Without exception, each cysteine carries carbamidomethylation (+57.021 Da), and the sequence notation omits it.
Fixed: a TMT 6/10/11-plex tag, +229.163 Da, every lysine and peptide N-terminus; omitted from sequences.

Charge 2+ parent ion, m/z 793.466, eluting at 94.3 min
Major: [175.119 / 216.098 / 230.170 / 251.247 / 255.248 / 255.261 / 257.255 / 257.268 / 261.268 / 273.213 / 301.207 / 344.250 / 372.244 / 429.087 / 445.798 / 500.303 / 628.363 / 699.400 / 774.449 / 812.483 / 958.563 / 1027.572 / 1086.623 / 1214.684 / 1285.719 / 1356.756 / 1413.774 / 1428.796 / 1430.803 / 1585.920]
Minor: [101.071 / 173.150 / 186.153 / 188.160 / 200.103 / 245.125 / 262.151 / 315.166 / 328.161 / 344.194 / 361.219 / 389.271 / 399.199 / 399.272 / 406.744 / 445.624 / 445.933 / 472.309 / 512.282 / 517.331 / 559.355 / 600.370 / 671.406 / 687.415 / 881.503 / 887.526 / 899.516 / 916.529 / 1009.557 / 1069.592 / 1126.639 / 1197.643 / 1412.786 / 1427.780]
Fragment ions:
175.12  y1
262.15  y2
361.22  y3
559.36  y5
687.42  y6
774.45  y7
887.53  y8
958.56  y9
1086.62  y10
1214.68  y11
1285.72  y12
301.21  b1
372.24  b2
500.30  b3
628.36  b4
699.40  b5
812.48  b6
899.52  b7
1027.57  b8
1126.64  b9
245.13  y2-NH3
344.19  y3-NH3
1069.59  y10-NH3
881.50  b7-H2O
1009.56  b8-H2O
273.21  a1
344.25  a2
472.31  a3
600.37  a4
671.41  a5
1585.92  precursor
200.10  AQ internal
216.10  SQ internal
315.17  SQV internal
328.16  AQQ internal
399.20  AQQA internal
101.07  imm Q
230.17  intact tag
Ranked matches: {"AAQQAISQVVVSR": "99%"}
Calculated mass: 1584.9150 Da
Taxon: Cyprinodon variegatus
Measured neutral mass: 1584.917 Da
Stretches of unproven order: none

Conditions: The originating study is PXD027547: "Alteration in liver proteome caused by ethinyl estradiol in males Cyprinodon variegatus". The origin of the sample is Cyprinodon variegatus. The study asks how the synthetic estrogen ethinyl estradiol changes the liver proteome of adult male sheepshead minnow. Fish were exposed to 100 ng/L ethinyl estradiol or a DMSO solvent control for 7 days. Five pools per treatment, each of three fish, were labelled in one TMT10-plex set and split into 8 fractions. Recorded for this sample: run type: fraction series; material: liver; sex: male; TMT mix: 5 ethinyl estradiol 100 ng/L pools and 5 solvent control (DMSO) pools; time: 7 days exposure. The protease here was trypsin. Mass spectrometer used: LTQ Orbitrap Elite.